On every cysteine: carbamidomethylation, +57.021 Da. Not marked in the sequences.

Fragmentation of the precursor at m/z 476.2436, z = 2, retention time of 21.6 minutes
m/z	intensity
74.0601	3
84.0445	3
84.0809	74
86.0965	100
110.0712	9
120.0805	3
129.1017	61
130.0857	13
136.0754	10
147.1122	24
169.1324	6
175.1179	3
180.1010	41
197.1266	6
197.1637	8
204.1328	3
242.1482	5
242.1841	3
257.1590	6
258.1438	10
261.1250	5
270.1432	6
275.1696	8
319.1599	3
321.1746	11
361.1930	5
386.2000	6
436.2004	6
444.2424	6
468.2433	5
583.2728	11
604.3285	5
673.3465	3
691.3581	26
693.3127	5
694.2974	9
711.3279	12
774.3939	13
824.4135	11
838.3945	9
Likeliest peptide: IM[Oxidation]SSLEQK
Estimated probability: 0.99
Precursor error: -1.7 ppm | Matched intensity: 68% | Bonds covered: 5 of 7 | From protein: 14-3-3 protein epsilon (MEDL_53474, A0A8S3UF93) | Location: 62-69 | Taxon: Mytilus edulis | Measured neutral mass: 950.473 Da | Order taken from the database: S4-E6
Ions assigned:
84.0445: imm(E-H2O)
84.0809: imm(K-NH3)
86.0965: imm(L/I)
129.1017: y_1-H2O
130.0857: y_1-NH3
147.1122: y_1
197.1266: b_2-CH4SO
257.1590: y_2-H2O
258.1438: y_2-NH3
261.1250: b_2
275.1696: y_2
386.2000: y_3-H2O
444.2424: prec-CH4SO 2+
604.3285: y_5
673.3465: y_6-H2O
691.3581: y_6
774.3939: y_7-CH4SO
838.3945: y_7
Probable second peptide in the scan: KLQFDSSK (2+), giving b_2 242.1841, y_3 321.1746, y_4 436.2004, y_5 583.2728, y_6 711.3279, y_7 824.4135

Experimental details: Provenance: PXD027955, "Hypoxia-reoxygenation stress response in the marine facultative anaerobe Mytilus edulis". This one is from Mytilus edulis. Sample details: material: digestive gland mitochondria; extract: phosphoprotein enrichment; treatment: hypoxia-reoxygenation (10 min anoxia, 15 min reoxygenation). Enzyme: trypsin. The measurements were made on Q Exactive.